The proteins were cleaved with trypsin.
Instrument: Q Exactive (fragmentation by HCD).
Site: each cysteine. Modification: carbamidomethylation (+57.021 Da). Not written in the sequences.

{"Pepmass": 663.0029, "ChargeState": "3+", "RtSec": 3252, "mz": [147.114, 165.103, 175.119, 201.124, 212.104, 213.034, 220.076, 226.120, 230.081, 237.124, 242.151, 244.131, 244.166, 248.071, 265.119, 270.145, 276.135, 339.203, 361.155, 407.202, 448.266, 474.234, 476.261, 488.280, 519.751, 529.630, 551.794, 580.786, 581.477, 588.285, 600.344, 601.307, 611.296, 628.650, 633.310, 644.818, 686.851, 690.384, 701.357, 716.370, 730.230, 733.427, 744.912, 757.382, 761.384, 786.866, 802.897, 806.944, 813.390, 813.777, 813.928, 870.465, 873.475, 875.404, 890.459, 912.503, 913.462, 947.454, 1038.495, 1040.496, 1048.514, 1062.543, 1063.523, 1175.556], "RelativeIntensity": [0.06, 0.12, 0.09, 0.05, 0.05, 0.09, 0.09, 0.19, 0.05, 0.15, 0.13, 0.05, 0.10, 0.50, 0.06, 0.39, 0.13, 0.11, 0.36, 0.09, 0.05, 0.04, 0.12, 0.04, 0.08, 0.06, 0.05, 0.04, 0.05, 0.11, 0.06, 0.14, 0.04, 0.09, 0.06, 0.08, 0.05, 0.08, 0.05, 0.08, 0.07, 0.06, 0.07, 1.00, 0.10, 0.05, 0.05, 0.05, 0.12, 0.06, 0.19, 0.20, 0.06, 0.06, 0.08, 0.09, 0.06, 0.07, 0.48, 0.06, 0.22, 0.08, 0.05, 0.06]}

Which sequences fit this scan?
#1 SCLLPQLHPQPDSGPQGR, probability 99%

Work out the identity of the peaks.
757.382 = y14^2 | 248.071 = b2 | 1038.495 = y10 | 361.155 = b3 | 870.465 = y16^2 | 226.120 = int(PQ) | 813.928 = y15^2 | 601.307 = y6 | 242.151 = int(QL) | 476.261 = int(PQLH) | 813.390 = y8 | 588.285 = y11^2 | 339.203 = int(LPQ) | 220.076 = a2 | 175.119 = y1 | 407.202 = y8^2 | 519.751 = y10^2 | 644.818 = y12^2 | 1175.556 = y11 | 474.234 = b4